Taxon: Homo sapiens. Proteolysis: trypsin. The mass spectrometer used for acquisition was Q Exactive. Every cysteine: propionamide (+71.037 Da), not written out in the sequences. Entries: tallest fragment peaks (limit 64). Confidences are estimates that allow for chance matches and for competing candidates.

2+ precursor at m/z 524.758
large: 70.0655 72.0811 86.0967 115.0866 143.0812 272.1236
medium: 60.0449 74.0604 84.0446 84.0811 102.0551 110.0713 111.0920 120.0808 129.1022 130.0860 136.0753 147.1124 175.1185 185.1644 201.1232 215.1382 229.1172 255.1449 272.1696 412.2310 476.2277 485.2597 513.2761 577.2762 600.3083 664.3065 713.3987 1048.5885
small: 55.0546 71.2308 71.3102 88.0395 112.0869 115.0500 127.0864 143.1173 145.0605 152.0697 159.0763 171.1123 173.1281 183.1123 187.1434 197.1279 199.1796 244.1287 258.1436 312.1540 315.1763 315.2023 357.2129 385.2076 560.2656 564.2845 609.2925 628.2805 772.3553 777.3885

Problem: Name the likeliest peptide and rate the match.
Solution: [+43.0058]-VELSTGM[+15.9949]PR
Conf.: 90%

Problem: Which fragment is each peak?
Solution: immonium L/I = 86.10; b1 = 143.08; immonium V = 72.08; a1 = 115.09; immonium P = 70.07; b2 = 272.12; y6-64 = 600.31; y6 = 664.31; y1 = 175.12; LS internal = 201.12; y5 = 577.28; immonium E = 102.06; y2 = 272.17; y4 = 476.23; immonium E-18 = 84.04; immonium T = 74.06; y5-64 = 513.28; y4-64 = 412.23; immonium S = 60.04; y2-17 = 255.14; LS-18 internal = 183.11; LS-28 internal = 173.13; immonium R-17 = 112.09; y7 = 777.39; a2 = 244.13; b3 = 385.21; TG internal = 159.08; a3 = 357.21